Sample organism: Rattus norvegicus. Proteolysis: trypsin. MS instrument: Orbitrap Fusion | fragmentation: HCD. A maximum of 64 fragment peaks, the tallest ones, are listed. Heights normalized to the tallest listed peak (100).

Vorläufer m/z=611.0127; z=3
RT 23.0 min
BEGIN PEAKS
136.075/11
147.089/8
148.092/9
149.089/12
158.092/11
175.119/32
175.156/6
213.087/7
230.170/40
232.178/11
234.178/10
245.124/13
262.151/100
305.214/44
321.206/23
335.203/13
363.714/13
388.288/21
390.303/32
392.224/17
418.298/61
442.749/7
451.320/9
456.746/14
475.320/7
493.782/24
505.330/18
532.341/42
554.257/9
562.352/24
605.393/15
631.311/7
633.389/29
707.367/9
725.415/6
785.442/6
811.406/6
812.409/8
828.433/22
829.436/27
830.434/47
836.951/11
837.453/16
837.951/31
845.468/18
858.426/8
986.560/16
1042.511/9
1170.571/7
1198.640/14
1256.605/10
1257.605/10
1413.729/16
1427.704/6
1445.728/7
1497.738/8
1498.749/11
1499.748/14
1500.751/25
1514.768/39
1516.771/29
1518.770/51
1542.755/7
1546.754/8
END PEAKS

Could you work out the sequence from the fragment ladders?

Precursor m/z = 611.0127, charge = 3+, neutral mass = 1830.016 Da.

Series: y; read from: C-terminus; start: water plus a proton (19.018):
y1 175.119: +156.101 = R
y2 262.151: +87.032 = S
y4 554.257: +292.106 = a gap, perhaps E + Y
y5 986.560: +432.303 = K(+304.21)
y7 1198.640: +212.080 = a gap, perhaps D + P
y(n) 1413.729: +215.089 = a gap, perhaps N + T, or Q + S
Last y -> MH+ (whole peptide): 417.29 = L/I with the terminal +304.21

Beginning at a proton (1.007), read the b ions from the N-terminus:
b1 418.298: +417.291 = L/I with the terminal +304.21
b2 505.330: +87.032 = S
b3 562.352: +57.022 = G
b4 633.389: +71.037 = A
b6 845.468: +212.079 = a gap, perhaps D + P

So far the sequence reads (tmtpro)-LSGA[212.079]K(tmtpro)[292.106]SR, with masses in place of the unread parts. L is written for L/I.

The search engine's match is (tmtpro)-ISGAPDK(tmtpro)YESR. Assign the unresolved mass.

212.079: PD, 212.080 by calculation
292.106: YE, 292.106 by calculation
Calculated mass 1830.013 Da; observed 1830.016 Da.

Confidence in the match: secure
Assignments:
  262.151 y(2)
  418.298 b(1)
  305.214 cleaved tag
  390.303 a(1)
  175.119 y(1)
  633.389 b(4)
  562.352 b(3)
  493.782 y(5)++
  505.330 b(2)
  845.468 b(6)
  1413.729 y(10)
  986.560 y(5)
  605.393 a(4)
  1198.640 y(7)
  245.124 y(2)-NH3
  136.075 imm Y
  158.092 y(1)-NH3
  554.257 y(4)
  707.367 y(10)++
  785.442 b(9)++
  725.415 internal K(tmtpro)YE